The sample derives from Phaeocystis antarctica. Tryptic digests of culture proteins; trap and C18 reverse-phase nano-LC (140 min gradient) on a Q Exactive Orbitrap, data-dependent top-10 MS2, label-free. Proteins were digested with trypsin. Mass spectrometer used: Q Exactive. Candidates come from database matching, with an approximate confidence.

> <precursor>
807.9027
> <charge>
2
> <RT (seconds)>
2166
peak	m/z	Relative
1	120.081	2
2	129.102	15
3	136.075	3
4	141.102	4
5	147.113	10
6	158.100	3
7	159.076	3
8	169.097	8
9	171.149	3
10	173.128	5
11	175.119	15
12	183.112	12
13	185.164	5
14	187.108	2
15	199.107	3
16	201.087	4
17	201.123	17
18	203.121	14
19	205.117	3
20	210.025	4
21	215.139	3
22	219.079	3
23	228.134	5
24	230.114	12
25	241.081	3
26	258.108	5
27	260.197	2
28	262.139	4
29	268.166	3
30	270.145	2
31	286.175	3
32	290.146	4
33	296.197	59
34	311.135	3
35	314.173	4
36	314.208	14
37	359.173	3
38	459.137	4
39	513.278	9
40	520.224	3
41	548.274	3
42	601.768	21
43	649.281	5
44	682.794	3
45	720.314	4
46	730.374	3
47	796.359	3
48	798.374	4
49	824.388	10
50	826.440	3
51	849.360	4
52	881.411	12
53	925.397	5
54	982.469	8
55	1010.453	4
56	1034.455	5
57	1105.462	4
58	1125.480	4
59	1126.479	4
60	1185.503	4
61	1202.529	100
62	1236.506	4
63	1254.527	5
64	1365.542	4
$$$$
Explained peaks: 141.10 = int PA-CO, 159.08 = int AS, 169.10 = int PA, 173.13 = a2, 175.12 = y1, 183.11 = b2-H2O, 201.09 = int EA, 201.12 = b2, 215.14 = int TL, 230.11 = int QE-CO, 258.11 = int QE, 268.17 = int VPA, 296.20 = b3-H2O, 314.21 = b3, 601.77 = y11²⁺, 649.28 = y5, 720.31 = y6, 849.36 = y7, 1185.50 = y11-NH3, 1202.53 = y11
Candidate: VTLVPAGQEASEEER (0.99)
Calculated mass: 1613.7897 Da; Error: +0.7 ppm; Share of listed intensity explained: 60%; Cleavages seen: 7 of 14; Source protein: J domain-containing protein (PANT1444_LOCUS85, A0A7S0DXG5); Location: 5-19; Species: Phaeocystis antarctica; Stretches of unproven order: V1-T2, P5-Q8, S11-E14